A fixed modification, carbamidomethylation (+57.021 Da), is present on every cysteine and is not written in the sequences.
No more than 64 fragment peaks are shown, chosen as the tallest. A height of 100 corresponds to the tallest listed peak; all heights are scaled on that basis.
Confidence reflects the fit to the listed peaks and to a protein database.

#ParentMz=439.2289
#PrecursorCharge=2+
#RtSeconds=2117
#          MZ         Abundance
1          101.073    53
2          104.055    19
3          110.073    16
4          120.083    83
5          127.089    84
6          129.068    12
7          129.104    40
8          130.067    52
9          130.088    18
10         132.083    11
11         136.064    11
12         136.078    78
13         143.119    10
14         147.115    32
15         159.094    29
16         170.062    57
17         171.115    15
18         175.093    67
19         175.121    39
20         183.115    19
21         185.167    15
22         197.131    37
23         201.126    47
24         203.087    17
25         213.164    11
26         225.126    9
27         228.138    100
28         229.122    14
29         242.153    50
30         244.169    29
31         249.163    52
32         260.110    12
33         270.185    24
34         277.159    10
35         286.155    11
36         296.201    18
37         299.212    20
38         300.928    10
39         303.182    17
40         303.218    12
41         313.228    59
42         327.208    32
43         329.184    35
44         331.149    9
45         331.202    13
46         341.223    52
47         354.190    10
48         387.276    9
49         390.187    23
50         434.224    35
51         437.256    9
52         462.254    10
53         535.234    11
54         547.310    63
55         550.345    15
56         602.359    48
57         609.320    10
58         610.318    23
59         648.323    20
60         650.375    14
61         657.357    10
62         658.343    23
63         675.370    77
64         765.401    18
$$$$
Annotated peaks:
y1 175.121
y2 303.182
y3 434.224
y4 547.310
y5 675.370
b2 203.087
b3 331.149
y2-NH3 286.155
y5-NH3 658.343
a2 175.093
imm(Q) 101.073
imm(M) 104.055
Best candidate: AMQLMQR (99%)
Modified residues: none
Elemental formula: C35H64N12O10S2
Monoisotopic mass: 876.4310 Da
Error: +14.0 ppm
Matched intensity: 23%
Bonds covered: 5 of 6
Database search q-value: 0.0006
Precursor neutral mass: 876.443 Da

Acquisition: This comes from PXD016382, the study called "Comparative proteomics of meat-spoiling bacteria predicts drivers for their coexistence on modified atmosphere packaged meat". Experimental condition: material: bacterial cells; medium: meat simulation medium; time: exponential growth phase. Digested with trypsin. Measured on Q Exactive HF-X (HCD).